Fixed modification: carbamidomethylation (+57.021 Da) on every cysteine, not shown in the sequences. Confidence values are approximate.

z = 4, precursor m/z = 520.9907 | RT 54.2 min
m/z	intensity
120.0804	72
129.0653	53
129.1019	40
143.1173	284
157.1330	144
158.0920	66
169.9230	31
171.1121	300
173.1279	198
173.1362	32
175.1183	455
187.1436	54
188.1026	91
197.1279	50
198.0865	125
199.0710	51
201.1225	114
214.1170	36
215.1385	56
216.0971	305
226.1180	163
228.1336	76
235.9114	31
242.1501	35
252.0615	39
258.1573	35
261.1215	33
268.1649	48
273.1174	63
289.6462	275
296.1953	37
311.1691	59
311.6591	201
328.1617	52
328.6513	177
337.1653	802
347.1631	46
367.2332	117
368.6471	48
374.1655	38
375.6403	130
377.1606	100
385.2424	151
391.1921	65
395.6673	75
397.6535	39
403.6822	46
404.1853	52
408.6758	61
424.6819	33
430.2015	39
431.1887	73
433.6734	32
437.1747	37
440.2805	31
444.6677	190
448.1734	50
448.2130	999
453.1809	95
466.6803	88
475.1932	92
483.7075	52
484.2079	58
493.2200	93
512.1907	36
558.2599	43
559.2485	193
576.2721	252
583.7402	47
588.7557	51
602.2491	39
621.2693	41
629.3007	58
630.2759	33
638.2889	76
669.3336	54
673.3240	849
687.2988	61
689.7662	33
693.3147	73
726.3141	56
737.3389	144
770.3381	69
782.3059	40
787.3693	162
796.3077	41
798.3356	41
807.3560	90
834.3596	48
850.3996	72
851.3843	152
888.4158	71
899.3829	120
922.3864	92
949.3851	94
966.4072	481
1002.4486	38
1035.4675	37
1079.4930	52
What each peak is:
  448.2130 y4
  673.3240 y6
  337.1653 y6 2+
  966.4072 b9
  175.1183 y1
  216.0971 y4-NH3 2+
  171.1121 b2
  143.1173 a2
  576.2721 y5
  173.1279 internal TV-CO
  559.2485 y5-NH3
  328.6513 y6-NH3 2+
  226.1180 internal PQ
  787.3693 y7
  851.3843 b8
  385.2424 b4
  737.3389 b7
  899.3829 y16 2+
  367.2332 b4-H2O
  201.1225 internal TV
  949.3851 b9-NH3
  493.2200 y9-NH3 2+
  228.1336 internal LN
  431.1887 y4-NH3
  888.4158 y8
  770.3381 y7-NH3
  158.0920 y1-NH3
  391.1921 y3
  273.1174 y2-NH3
  215.1385 internal IT
  187.1436 internal IT-CO
  328.1617 y6-H2O 2+
  1079.4930 b10
  197.1279 internal IT-H2O
  834.3596 b8-NH3
  558.2599 y5-H2O
  430.2015 y4-H2O
  374.1655 y3-NH3
  1002.4486 y9
  214.1170 internal VN
Peptide call: VAITVNDNDLNTNPQGTDR, carrying an aluminium ion in place of three protons (+23.958 Da) at an undetermined site (prob. 90%)
Protein: Uncharacterized protein (NVIE_016740, A0A060HS03)
Residues: 849-867

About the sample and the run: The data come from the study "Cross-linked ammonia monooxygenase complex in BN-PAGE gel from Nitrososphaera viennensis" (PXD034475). Taxon: Nitrososphaera viennensis EN76. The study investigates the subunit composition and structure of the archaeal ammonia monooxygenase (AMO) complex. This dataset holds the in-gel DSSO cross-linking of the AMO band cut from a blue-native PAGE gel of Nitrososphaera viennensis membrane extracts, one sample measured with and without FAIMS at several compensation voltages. Experimental condition: strain: EN76; material: membrane protein complex (ammonia monooxygenase band); treatment: DSSO cross-linking; medium: freshwater medium with ammonium chloride and pyruvate, continuous culture; extract: DDM membrane extract, BN-PAGE band 7. Enzymatic digestion was performed using trypsin. Instrument: Q Exactive HF, HCD.